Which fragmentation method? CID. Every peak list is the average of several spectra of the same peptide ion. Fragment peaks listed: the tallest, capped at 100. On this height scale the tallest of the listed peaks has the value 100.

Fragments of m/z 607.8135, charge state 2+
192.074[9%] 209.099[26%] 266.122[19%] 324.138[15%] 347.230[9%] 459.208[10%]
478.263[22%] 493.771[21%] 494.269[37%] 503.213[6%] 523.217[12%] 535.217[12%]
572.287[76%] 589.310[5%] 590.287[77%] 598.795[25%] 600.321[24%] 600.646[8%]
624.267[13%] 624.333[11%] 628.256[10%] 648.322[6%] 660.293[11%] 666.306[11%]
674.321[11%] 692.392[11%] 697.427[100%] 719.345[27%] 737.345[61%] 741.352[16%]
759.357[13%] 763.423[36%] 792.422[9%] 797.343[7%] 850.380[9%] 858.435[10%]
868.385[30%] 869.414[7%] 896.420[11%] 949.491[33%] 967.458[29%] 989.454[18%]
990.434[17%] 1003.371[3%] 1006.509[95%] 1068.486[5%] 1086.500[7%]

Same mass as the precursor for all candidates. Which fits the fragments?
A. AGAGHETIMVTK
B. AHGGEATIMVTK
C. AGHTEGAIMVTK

B. The b and y ion matches total 10 for A, 15 for B and 10 for C.

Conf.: confident
Marked peaks: y3 (347.230), y4 (478.263), y6 (692.392), y7 (763.423), y9 (949.491), y10 (1006.509), y11++ (572.287), b2 (209.099), b3 (266.122), b6 (523.217), b7 (624.267), b8 (737.345), b9 (868.385), b10 (967.458), b11 (1068.486), b8-H2O (719.345), b9-H2O (850.380), parent-H2O++ (598.795)